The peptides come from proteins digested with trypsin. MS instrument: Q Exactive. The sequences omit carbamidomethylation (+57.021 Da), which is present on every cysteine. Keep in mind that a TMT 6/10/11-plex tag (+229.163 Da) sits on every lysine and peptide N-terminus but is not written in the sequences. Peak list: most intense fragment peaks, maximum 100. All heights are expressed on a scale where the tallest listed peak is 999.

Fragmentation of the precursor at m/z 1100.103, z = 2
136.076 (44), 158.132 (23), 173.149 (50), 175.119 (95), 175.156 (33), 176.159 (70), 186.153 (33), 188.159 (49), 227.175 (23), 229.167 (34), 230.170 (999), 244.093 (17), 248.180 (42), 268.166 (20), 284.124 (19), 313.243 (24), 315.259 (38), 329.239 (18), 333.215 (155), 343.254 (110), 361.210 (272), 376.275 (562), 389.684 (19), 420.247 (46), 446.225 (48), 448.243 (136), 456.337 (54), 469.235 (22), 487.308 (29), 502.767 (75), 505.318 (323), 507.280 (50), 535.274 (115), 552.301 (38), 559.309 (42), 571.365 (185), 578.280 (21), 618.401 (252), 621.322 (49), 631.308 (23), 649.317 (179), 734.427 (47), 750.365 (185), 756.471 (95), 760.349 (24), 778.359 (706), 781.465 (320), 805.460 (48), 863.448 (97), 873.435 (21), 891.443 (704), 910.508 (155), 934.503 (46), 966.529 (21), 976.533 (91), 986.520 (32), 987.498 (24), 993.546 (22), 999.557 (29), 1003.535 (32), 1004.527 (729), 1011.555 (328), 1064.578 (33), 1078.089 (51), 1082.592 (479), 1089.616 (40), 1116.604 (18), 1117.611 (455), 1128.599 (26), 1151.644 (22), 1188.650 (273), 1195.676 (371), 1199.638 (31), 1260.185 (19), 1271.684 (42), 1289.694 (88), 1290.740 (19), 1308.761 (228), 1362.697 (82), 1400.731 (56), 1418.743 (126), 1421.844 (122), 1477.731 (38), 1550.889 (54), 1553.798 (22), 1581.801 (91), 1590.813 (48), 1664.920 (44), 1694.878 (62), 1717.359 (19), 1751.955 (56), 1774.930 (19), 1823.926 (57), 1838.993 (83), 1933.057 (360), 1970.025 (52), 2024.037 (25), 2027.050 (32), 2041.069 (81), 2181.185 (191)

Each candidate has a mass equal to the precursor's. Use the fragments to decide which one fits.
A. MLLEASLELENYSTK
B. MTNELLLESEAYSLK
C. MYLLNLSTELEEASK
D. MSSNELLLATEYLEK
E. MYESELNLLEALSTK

MSSNELLLATEYLEK, option D. The matched b and y ions number 6 for A, 4 for B, 4 for C, 28 for D and 4 for E.

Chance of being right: 99%
Fragment assignments: imm Y 136.076; internal-LL 227.175; cleaved tag 230.170; internal-NE 244.093; a1 333.215; b1 361.210; y1 376.275; a2 420.247; b2 448.243; y2-H2O 487.308; y2 505.318; a3 507.280; b3 535.274; y3 618.401; a4 621.322; b4-H2O 631.308; b4 649.317; a5 750.365; b5-H2O 760.349; b5 778.359; y4 781.465; a6 863.448; b6-H2O 873.435; b6 891.443; y5 910.508; a7 976.533; b7-H2O 986.520; b7-NH3 987.498; y6-H2O 993.546; b7 1004.527; y6 1011.555; y7-H2O 1064.578; y7 1082.592; a8 1089.616; b8 1117.611; b9 1188.650; y8 1195.676; b10-H2O 1271.684; b10 1289.694; y9-H2O 1290.740; y9 1308.761; b11-H2O 1400.731; b11 1418.743; y10 1421.844; y11 1550.889; a12 1553.798; b12 1581.801; y12 1664.920; b13 1694.878; y13 1751.955; b14 1823.926; y14 1838.993